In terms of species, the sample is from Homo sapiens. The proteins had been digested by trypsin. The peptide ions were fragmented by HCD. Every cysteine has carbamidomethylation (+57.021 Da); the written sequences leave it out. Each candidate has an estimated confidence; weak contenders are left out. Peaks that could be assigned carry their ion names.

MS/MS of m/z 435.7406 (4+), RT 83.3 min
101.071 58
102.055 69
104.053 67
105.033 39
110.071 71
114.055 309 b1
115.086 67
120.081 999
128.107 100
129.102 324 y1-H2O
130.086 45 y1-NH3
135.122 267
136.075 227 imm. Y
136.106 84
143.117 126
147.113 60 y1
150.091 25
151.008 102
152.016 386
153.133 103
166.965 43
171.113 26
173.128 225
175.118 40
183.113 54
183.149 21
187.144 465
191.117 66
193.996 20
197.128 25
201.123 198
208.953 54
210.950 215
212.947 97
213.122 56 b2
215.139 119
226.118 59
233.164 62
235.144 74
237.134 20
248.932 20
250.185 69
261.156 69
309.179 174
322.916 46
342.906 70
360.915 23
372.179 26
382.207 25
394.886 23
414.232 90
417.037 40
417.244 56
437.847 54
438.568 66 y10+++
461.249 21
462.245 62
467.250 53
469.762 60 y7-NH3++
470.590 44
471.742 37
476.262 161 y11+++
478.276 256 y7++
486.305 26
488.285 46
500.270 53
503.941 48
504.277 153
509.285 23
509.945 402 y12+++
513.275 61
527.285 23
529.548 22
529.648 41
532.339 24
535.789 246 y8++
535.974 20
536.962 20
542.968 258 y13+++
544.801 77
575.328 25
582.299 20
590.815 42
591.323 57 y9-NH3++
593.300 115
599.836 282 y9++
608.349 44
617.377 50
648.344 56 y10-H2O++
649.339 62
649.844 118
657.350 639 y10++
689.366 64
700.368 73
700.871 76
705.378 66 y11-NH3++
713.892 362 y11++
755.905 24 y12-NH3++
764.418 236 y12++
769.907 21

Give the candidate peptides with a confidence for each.
(ac)-AVTLDKDAYYRRVK (secure)

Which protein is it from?
FACT complex subunit SPT16 (SUPT16H, Q9Y5B9), residues 2 to 15.

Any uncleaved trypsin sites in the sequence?
Yes; the enzyme missed 3, after K6, R11 and R12.